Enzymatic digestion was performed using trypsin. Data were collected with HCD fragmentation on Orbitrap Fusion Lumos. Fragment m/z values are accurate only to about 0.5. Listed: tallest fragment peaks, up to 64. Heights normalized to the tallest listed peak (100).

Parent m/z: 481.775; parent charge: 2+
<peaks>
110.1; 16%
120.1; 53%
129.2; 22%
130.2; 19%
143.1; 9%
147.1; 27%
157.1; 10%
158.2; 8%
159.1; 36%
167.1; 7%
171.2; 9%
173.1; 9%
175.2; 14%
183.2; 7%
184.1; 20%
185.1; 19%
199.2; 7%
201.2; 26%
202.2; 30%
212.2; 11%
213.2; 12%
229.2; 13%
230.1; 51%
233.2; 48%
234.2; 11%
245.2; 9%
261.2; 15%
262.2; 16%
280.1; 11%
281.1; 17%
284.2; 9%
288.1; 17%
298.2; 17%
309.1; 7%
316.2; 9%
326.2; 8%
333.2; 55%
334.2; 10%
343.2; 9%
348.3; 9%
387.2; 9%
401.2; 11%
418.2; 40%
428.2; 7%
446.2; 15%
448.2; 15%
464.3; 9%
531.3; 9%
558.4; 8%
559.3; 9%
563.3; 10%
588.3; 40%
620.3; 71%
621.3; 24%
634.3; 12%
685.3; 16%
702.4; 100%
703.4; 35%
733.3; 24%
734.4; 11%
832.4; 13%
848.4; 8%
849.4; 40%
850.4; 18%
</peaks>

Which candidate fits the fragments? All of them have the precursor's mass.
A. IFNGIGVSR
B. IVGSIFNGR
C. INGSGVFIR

Option: A; peptide: IFNGIGVSR. Ion matches (b and y): 8 for A, 3 for B and 3 for C.

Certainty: 0.99
What each peak is:
* 175.2 = y1
* 262.2 = y2
* 418.2 = y4
* 531.3 = y5
* 588.3 = y6
* 702.4 = y7
* 849.4 = y8
* 261.2 = b2
* 157.1 = y1-H2O
* 245.2 = y2-NH3
* 401.2 = y4-NH3
* 685.3 = y7-NH3
* 832.4 = y8-NH3
* 233.2 = a2
* 120.1 = F immonium
* 703.4 = y7 isotope
* 850.4 = y8 isotope